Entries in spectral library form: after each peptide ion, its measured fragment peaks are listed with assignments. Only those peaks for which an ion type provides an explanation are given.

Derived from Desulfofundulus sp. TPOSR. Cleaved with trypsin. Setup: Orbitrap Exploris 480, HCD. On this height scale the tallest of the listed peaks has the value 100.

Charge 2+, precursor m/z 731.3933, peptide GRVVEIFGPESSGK
801.468; 100.0% = b7
858.487; 99.6% = b8
1084.585; 98.6% = b10
378.200; 93.4% = y4
722.383; 90.0% = p-H2O^2+
661.319; 85.9% = y7
654.396; 78.7% = b6
204.135; 77.0% = y2
808.385; 68.4% = y8
541.312; 68.3% = b5
129.103; 67.5% = y1-H2O
291.168; 64.0% = y3
1315.671; 50.4% = b13
604.297; 46.9% = y6
147.114; 45.2% = y1
1258.644; 44.1% = b12
1171.612; 37.8% = b11
921.473; 34.8% = y9
1056.592; 31.4% = a10
1050.509; 29.8% = y10
186.123; 23.8% = y2-H2O
197.103; 20.4% = b2-NH3
412.267; 20.1% = b4
130.086; 18.6% = y1-NH3
1248.640; 18.4% = y12
1230.642; 17.2% = y12-H2O
214.130; 16.0% = b2
284.127; 15.4% = int. GPE
1240.626; 12.9% = b12-H2O
1153.599; 11.3% = b11-H2O
Reliability: confident, 99%

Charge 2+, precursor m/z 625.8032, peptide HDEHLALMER
110.072; 100.0% = imm. H
998.512; 78.3% = y8
253.094; 72.5% = b2
1113.539; 64.2% = y9
619.327; 57.2% = y5
869.470; 55.6% = y7
732.411; 54.9% = y6
557.273; 34.9% = y9^2+
364.127; 27.9% = b3-H2O
382.138; 27.6% = b3
175.120; 25.8% = y1
616.799; 24.3% = p-H2O^2+
548.286; 22.3% = y4
519.195; 14.3% = b4
632.282; 14.2% = b5
604.288; 11.5% = a5
703.316; 11.3% = b6
491.201; 10.6% = a4
980.505; 8.9% = y8-H2O
435.206; 8.5% = y3
816.404; 7.4% = b7
947.446; 5.1% = b8
499.759; 4.8% = y8^2+
267.111; 4.4% = int. EH
235.084; 4.3% = b2-H2O
1096.511; 4.2% = y9-NH3
408.703; 4.1% = b7^2+
304.164; 4.0% = y2
418.177; 4.0% = y3-NH3
380.196; 3.6% = int. EHL
Reliability: confident, 99%

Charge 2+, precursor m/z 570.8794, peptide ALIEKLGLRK
843.551; 100.0% = y7
478.818; 79.9% = y8^2+
586.405; 78.1% = y5
185.129; 73.2% = b2
714.500; 64.1% = y6
956.629; 52.3% = y8
157.134; 50.3% = a2
473.322; 43.7% = y4
129.103; 36.9% = y1-H2O
298.214; 21.7% = b3
422.275; 20.6% = y7^2+
535.361; 20.5% = y9^2+
561.875; 20.0% = p-H2O^2+
243.136; 15.4% = int. IE
413.273; 14.2% = y7-H2O^2+
Reliability: confident, 99%